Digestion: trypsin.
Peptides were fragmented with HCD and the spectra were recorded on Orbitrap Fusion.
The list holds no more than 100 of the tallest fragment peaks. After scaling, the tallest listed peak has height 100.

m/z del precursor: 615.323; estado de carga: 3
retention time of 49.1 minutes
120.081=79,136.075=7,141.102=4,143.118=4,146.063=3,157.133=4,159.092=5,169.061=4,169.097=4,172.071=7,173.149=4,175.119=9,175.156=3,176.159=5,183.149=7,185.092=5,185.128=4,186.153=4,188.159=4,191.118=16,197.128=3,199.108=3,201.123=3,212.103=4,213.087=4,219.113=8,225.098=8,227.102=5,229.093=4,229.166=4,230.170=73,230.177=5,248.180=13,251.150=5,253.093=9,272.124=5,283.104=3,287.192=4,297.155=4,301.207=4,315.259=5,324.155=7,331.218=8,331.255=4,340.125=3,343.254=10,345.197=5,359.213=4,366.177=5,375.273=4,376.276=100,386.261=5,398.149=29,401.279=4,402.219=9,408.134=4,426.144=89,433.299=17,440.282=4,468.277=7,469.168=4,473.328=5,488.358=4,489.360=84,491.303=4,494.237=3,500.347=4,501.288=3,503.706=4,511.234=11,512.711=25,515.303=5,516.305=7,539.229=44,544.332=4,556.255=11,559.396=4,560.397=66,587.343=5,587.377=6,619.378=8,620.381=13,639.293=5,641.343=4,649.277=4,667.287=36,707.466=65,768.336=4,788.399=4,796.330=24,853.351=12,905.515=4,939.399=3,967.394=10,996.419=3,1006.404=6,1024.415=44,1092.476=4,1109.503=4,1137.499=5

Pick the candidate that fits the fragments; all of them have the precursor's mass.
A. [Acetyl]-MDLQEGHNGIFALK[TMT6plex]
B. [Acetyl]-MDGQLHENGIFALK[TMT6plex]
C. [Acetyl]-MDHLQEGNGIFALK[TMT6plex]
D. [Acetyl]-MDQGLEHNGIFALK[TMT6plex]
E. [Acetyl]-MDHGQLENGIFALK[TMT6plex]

C, sequence [Acetyl]-MDHLQEGNGIFALK[TMT6plex].

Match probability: 99%
Identified fragments: 376.28 y(1), 426.14 b(3), 489.36 y(2), 120.08 immonium F, 230.17 tag ion, 560.40 y(3), 707.47 y(4), 1024.42 b(9), 539.23 b(4), 667.29 b(5), 398.15 a(3), 512.71 b(9)++, 796.33 b(6), 191.12 internal FA-CO, 853.35 b(7), 511.23 a(4), 967.39 b(8), 253.09 internal DH, 225.10 internal DH-CO, 219.11 internal FA, 172.07 internal GN, 516.31 y(8)-NH3++, 1006.40 b(9)-H2O, 251.15 internal HL, 1137.50 b(10), 366.18 internal DHL, 639.29 a(5), 229.09 internal GNG, 649.28 b(5)-H2O, 408.13 b(3)-H2O, 1109.50 a(10), 768.34 a(6), 157.13 internal AL-CO, 503.71 b(9)-H2O++, 185.13 internal AL, 939.40 a(8), 494.24 internal DHLQ, 996.42 a(9), 146.06 a(1)